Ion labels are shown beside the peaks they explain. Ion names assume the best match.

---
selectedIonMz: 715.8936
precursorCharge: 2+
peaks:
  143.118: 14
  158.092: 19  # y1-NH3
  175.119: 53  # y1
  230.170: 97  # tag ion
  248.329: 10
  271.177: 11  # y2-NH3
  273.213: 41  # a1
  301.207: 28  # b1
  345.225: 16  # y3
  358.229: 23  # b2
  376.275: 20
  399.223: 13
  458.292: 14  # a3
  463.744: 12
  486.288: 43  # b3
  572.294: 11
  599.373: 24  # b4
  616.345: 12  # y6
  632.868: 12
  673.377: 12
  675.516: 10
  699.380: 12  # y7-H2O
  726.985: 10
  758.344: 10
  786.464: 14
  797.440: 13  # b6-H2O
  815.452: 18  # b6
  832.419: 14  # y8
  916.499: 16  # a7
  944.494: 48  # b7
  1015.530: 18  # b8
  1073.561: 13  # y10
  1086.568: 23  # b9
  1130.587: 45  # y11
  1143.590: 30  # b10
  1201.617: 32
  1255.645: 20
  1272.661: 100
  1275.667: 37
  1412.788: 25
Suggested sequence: (tmt)-AGQLDTEAAGLR (confidence 0.98)
Modified residues: a TMT 6/10/11-plex tag on the N-terminus; Chemical formula: C57[13C]4H104N17[15N]O21; Monoisotopic mass: 1429.7728 Da; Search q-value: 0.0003; Source protein: Leucine zipper putative tumor suppressor 2 (LZTS2, A0A8C0TDW0); Position in protein: 528-539; Organism: Canis lupus; Residues the ladder does not order: D5-T6

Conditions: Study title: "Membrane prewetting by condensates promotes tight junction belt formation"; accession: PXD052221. This one is from Canis lupus familiaris. APEX2 biotin-phenol labelling, SP3 digestion with trypsin, TMT10plex labelling, high-pH fractionation into 6 fractions, nanoLC on Orbitrap Fusion Lumos, data-dependent acquisition. Sample details: strain: MDCK-II. Proteins were proteolysed with trypsin. The instrument in this experiment was Orbitrap Fusion Lumos.